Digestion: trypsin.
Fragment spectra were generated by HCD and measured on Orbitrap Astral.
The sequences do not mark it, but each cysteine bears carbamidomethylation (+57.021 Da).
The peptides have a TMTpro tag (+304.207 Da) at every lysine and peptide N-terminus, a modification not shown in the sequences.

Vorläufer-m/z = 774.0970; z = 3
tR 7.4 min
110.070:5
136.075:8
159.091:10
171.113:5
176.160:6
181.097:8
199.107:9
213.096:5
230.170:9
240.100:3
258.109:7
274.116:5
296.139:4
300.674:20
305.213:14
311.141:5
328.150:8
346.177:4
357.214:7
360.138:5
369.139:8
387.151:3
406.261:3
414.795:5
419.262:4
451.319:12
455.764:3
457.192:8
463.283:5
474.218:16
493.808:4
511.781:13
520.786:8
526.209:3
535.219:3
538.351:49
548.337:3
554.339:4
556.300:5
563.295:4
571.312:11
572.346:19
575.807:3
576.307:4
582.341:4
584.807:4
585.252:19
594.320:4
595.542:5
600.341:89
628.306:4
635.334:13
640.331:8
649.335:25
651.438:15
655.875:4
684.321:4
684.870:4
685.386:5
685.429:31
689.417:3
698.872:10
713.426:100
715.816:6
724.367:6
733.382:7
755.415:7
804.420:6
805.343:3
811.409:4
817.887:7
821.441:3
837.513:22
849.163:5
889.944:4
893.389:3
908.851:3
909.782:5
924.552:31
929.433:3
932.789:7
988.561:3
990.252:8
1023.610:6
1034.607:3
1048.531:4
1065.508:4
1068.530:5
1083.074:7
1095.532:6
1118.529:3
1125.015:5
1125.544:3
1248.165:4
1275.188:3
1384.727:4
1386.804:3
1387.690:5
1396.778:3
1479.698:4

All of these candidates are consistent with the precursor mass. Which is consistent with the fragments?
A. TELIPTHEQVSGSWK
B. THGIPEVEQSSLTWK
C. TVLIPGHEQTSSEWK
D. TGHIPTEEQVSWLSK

It is D, TGHIPTEEQVSWLSK. Matches among the b and y ions: 2 for A, 7 for B, 2 for C and 16 for D.

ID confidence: almost certain
Fragment assignments: [(451.32, "y1"), (538.35, "y2"), (651.44, "y3"), (837.51, "y4"), (419.26, "y4++"), (924.55, "y5"), (1023.61, "y6"), (406.26, "b1"), (463.28, "b2"), (600.34, "b3"), (300.67, "b3++"), (713.43, "b4"), (357.21, "b4++"), (520.79, "b7++"), (649.34, "b9++"), (698.87, "b10++"), (511.78, "b7-H2O++"), (576.31, "b8-H2O++"), (640.33, "b9-H2O++"), (733.38, "b11-H2O++"), (572.35, "a3"), (685.43, "a4"), (171.11, "int. PT-CO"), (181.10, "int. PT-H2O"), (199.11, "int. PT"), (240.10, "int. EQ-H2O"), (258.11, "int. EQ"), (274.12, "int. SW"), (328.15, "int. PTE"), (360.14, "int. TEE"), (369.14, "int. EEQ-H2O"), (387.15, "int. EEQ"), (457.19, "int. PTEE"), (585.25, "int. PTEEQ"), (684.32, "int. PTEEQV"), (110.07, "imm H"), (159.09, "imm W"), (305.21, "cleaved tag")]